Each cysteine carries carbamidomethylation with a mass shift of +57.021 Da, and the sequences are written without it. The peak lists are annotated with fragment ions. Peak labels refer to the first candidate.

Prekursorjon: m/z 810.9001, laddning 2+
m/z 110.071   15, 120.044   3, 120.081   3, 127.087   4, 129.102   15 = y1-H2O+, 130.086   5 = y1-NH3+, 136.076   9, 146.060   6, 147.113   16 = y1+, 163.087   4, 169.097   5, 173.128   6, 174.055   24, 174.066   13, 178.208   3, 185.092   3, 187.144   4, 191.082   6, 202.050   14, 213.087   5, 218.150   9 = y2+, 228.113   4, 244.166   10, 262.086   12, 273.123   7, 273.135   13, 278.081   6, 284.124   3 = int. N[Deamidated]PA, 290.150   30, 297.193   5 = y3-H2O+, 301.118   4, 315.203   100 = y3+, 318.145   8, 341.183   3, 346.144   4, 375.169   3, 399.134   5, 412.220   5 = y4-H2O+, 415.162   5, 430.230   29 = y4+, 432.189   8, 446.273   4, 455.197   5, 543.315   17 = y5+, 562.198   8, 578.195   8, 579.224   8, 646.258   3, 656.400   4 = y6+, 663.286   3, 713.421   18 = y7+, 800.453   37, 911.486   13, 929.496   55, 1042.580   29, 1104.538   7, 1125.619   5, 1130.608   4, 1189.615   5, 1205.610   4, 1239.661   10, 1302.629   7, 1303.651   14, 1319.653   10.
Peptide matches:
  [Acetyl]-S[Phospho]IDEIINGIIN[Deamidated]PAK selected as M+1 (85%)
  [Acetyl]-S[Phospho]IDEIIN[Deamidated]GIIN[Deamidated]PAK (5%)
The 1 Da shift has two readings: isotope or deamidation.
PTMs: acetylation on the N-terminus, phosphorylation on S1 and deamidation on N11
Molecular formula: C68H115N16O27P
Monoisotopic mass: 1618.7855 Da
Observed mass: 1619.786 Da (M+1 peak)

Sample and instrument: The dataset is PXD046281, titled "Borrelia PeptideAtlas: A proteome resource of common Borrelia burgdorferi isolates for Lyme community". The biological material was derived from Borreliella burgdorferi. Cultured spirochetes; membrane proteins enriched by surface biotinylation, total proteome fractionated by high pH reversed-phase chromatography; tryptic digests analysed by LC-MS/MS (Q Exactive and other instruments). The sample: run type: fraction series; strain: B31-5A4; extract: total proteome, high pH reversed-phase fractionation; fraction: fraction 4.